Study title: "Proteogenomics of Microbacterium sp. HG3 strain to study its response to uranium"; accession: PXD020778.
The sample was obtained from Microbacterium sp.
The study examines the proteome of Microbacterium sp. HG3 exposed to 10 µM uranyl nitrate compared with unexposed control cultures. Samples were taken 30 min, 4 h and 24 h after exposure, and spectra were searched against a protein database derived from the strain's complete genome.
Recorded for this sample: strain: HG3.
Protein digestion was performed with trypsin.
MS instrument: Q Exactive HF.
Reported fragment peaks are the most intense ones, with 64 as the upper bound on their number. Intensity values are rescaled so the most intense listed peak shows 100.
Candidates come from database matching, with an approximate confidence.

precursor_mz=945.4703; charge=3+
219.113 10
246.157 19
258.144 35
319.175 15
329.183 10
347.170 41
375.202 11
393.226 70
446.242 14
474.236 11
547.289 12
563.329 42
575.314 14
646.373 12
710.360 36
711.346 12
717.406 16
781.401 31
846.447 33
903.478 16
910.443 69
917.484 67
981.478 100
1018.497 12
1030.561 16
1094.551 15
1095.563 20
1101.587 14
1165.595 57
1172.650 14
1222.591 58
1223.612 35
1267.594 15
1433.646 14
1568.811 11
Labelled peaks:
y2	246.157
y3	393.226
y5	563.329
y7	781.401
y8	910.443
y9	981.478
y10	1094.551
y11	1165.595
b4	347.170
b5	446.242
b6	547.289
b7	710.360
b13	1267.594
y7-CH4SO	717.406
y8-CH4SO	846.447
y9-CH4SO	917.484
y10-CH4SO	1030.561
b15-H2O	1433.646
a4	319.175
FA internal	219.113
GTGL internal	329.183
AGFV internal	375.202
PSFAA internal	474.236
Assignment: AAGFVTYGTGLDNPSFAAIAEAM(ox)GIFAR - 90%
PTMs: oxidation on M23
Measured neutral mass: 2833.389 Da